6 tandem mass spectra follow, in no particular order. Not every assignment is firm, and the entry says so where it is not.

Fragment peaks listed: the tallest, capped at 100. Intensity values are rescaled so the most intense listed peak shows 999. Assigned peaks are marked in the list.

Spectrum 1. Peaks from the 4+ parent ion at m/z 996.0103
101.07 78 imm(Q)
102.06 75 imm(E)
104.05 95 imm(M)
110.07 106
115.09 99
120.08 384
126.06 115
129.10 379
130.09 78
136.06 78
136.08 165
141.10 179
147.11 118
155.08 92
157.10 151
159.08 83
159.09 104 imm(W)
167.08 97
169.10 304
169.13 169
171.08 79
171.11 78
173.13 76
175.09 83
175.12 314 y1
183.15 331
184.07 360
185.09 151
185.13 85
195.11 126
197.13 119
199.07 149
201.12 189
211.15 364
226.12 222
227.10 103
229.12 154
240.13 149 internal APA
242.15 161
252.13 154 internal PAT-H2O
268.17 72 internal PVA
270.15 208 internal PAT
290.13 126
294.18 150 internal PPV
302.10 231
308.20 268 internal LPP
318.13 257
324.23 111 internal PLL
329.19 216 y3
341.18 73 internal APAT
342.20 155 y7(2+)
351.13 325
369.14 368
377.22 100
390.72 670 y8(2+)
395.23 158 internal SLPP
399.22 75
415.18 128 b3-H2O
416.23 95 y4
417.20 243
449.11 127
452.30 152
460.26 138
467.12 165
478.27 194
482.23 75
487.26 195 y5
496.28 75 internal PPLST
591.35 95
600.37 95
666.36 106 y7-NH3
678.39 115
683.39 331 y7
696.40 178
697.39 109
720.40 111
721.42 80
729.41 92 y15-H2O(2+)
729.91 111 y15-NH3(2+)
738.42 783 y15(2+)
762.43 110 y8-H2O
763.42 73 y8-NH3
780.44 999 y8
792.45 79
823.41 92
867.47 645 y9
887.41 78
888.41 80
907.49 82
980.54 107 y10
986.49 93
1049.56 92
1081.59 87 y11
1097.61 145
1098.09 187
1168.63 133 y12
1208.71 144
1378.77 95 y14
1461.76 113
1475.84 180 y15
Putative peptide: M(+15.99)WVVESAS(+79.97)PSPSAPATPLLQASSLPPLSTLSPPVASPGR isolated at M+2 (weak); M(+15.99)WVVES(+79.97)ASPSPSAPATPLLQASSLPPLSTLSPPVASPGR isolated at M+2 (very weak); M(+15.99)WVVESASPS(+79.97)PSAPATPLLQASSLPPLSTLSPPVASPGR isolated at M+2 (very weak)
The peaks do not settle the modification site.

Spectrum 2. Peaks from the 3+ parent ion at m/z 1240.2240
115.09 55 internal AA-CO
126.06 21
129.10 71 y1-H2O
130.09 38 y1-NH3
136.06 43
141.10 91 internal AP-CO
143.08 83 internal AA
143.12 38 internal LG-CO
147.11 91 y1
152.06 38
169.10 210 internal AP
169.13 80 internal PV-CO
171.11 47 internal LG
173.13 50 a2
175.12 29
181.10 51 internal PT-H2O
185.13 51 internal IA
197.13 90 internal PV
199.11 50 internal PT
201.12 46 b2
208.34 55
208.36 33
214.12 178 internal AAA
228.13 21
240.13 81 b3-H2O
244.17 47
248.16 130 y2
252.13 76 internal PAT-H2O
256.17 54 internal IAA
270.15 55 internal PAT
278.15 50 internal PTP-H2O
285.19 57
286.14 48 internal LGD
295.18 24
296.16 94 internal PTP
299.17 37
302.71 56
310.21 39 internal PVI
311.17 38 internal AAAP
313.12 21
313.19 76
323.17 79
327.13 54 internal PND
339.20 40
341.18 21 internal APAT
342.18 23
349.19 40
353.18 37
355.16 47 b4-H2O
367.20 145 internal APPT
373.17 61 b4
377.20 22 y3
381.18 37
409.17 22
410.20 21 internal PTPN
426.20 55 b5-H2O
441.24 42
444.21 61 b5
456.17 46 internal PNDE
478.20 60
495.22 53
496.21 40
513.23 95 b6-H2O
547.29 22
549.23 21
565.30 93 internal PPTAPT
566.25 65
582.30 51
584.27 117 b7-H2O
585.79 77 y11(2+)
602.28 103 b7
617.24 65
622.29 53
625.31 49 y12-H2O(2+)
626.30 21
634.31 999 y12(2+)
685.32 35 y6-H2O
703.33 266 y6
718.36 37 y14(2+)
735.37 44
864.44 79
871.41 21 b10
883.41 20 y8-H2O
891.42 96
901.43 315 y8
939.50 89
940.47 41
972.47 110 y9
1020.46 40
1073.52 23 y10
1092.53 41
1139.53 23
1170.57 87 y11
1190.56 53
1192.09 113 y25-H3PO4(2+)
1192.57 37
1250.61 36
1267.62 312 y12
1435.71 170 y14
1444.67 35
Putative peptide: SLGDASAPATS(+79.97)PTPDSGS(+79.97)PVIAAAPAPPTAPTPNDETK isolated at M+2 (weak); SLGDASAPATSPT(+79.97)PDSGS(+79.97)PVIAAAPAPPTAPTPNDETK isolated at M+2 (very weak); SLGDASAPATS(+79.97)PTPDS(+79.97)GSPVIAAAPAPPTAPTPNDETK isolated at M+2 (very weak); SLGDASAPATS(+79.97)PT(+79.97)PDSGSPVIAAAPAPPTAPTPNDETK isolated at M+2 (very weak)
The peaks do not settle the modification site.

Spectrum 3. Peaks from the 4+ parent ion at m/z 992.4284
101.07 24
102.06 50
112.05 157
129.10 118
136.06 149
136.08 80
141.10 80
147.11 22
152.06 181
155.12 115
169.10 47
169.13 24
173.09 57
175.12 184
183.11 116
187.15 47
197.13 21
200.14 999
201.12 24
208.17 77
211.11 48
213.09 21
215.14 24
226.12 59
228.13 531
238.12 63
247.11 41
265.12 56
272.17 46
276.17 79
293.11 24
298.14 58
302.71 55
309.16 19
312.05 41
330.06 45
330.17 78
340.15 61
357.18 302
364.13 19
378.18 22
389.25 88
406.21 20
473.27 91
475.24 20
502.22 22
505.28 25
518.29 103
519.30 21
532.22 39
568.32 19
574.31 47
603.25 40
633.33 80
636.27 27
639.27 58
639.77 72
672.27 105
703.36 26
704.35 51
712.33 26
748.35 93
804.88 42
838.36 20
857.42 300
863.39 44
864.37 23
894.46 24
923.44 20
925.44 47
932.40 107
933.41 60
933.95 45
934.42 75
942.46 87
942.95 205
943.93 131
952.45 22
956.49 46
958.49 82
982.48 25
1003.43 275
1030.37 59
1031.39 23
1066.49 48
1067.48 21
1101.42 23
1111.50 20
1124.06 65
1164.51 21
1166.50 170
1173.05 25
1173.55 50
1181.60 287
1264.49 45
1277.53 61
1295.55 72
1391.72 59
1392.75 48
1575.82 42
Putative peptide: no confident match

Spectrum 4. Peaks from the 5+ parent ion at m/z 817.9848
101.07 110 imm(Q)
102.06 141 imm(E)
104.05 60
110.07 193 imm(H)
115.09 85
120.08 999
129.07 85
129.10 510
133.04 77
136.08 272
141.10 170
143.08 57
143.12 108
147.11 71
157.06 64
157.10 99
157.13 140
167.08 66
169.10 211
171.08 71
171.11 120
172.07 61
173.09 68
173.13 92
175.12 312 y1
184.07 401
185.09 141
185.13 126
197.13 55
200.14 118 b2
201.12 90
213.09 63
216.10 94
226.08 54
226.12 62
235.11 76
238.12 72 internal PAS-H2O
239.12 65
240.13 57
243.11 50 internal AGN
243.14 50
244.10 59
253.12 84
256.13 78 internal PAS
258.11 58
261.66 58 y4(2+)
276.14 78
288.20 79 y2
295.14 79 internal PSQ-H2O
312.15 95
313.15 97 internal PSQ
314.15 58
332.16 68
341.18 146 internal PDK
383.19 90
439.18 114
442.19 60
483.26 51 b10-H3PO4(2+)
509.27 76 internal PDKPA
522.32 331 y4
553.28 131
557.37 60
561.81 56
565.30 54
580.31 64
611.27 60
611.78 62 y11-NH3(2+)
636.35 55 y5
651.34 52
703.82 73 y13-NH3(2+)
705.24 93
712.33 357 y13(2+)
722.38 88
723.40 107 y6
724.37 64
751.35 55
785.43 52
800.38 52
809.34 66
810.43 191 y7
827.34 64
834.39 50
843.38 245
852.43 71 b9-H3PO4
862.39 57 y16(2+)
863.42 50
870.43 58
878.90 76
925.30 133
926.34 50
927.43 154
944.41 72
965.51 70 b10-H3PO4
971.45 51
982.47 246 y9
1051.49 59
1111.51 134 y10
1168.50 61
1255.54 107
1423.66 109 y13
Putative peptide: AKQGTES(+79.97)PALATSSTPDKPASLAAGNEPSQEGDSSNPHIR isolated at M+2 (moderate); AKQGT(+79.97)ESPALATSSTPDKPASLAAGNEPSQEGDSSNPHIR isolated at M+2 (very weak)
The peaks do not settle the modification site.

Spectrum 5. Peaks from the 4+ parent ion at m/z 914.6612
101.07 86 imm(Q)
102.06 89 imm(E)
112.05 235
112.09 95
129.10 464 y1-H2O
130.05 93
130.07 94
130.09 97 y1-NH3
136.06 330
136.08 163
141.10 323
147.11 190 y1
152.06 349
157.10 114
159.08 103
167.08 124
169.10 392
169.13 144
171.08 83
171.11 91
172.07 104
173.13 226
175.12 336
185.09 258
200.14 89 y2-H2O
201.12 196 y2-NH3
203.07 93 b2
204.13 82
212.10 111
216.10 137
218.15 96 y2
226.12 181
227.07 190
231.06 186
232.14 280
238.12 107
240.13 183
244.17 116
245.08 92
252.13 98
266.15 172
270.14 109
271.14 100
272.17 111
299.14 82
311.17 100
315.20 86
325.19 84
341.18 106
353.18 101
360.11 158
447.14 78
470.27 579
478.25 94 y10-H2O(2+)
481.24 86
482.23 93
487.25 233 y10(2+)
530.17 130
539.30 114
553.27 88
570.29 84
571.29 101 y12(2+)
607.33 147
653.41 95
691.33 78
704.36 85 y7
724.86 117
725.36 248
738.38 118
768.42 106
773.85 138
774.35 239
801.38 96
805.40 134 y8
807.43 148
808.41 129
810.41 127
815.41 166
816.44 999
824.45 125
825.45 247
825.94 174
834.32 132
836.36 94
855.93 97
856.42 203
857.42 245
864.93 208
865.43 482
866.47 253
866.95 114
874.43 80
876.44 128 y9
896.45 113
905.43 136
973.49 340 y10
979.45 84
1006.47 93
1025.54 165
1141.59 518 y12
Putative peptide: SDDS(+79.97)TTNAPAAAAAS(+79.97)PTPAAEKEVVPAPATTQAGEAK isolated at M+2 (very weak); SDDSTTNAPAAAAAS(+79.97)PT(+79.97)PAAEKEVVPAPATTQAGEAK isolated at M+2 (very weak); SDDST(+79.97)TNAPAAAAAS(+79.97)PTPAAEKEVVPAPATTQAGEAK isolated at M+2 (very weak); SDDS(+79.97)TTNAPAAAAASPT(+79.97)PAAEKEVVPAPATTQAGEAK isolated at M+2 (very weak)
The peaks do not settle the modification site.

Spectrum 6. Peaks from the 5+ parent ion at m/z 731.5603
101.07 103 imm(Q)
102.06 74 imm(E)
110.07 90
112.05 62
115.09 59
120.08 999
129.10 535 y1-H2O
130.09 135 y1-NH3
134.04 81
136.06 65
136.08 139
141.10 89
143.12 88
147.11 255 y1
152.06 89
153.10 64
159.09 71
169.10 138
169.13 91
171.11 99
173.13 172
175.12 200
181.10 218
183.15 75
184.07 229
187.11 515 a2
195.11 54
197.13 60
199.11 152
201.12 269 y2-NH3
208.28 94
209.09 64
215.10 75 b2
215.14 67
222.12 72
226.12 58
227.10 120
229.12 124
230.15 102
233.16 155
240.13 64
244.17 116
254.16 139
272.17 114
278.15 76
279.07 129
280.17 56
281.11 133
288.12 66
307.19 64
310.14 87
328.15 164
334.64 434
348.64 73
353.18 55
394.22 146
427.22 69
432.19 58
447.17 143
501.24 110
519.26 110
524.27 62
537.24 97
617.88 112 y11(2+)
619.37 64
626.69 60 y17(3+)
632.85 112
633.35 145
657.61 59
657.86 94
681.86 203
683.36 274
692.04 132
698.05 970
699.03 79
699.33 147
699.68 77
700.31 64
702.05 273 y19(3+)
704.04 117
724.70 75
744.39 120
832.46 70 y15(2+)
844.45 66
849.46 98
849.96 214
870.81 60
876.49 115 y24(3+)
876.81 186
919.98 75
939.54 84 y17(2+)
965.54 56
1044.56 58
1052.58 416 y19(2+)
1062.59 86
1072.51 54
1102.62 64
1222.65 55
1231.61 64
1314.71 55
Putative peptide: DVPT(+79.97)PAST(+79.97)PPPTEVPETLVQSDNRPRPLVSPAK isolated at M+1 (very weak); DVPT(+79.97)PAS(+79.97)TPPPTEVPETLVQSDNRPRPLVSPAK isolated at M+1 (very weak); DVPTPAS(+79.97)T(+79.97)PPPTEVPETLVQSDNRPRPLVSPAK isolated at M+1 (very weak)
The peaks do not settle the modification site.

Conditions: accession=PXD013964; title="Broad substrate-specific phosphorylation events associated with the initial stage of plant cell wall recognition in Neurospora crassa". Species of origin: Neurospora crassa. Protein digestion was performed with trypsin. The instrument used was Q Exactive.